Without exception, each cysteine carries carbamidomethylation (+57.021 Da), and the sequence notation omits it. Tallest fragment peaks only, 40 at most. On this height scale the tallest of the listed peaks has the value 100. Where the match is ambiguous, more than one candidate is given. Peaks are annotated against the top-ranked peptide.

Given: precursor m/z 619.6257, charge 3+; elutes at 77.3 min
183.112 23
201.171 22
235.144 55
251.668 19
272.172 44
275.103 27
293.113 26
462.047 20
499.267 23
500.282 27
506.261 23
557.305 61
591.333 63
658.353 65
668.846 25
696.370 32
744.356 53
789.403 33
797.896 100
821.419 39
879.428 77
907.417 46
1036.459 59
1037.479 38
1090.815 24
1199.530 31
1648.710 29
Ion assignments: y2 272.172 | y4 500.282 | y5 557.305 | y6 658.353 | b6 744.356 | y7 821.419 | a7 879.428 | b7 907.417 | b8 1036.459 | b9 1199.530
First choice: RLSEEEYEYTGVEPR (high, 99%)
Formula: C80H121N21O30 | Precursor mass error: -1.9 ppm | Cleavages seen: 7 of 14 | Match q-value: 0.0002 | Taxon: Aquifex aeolicus | Measured neutral mass: 1855.855 Da | Stretches of unproven order: R1-E6, V12-E13, P14-R15

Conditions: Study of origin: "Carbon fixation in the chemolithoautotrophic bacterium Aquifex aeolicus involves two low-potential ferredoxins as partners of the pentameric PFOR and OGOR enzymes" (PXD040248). The biological material was derived from Aquifex aeolicus. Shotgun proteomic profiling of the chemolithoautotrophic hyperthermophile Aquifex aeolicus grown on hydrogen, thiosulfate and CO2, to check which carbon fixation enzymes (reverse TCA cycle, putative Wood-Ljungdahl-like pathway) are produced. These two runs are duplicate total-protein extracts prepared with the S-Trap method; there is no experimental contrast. Sample conditions: strain: VF5; material: cells; medium: SME mineral medium with H2/CO2 and thiosulfate; time: late exponential phase; extract: soluble fraction. Protease for the digest: trypsin. Instrument used: Q Exactive. Fragmentation used: HCD.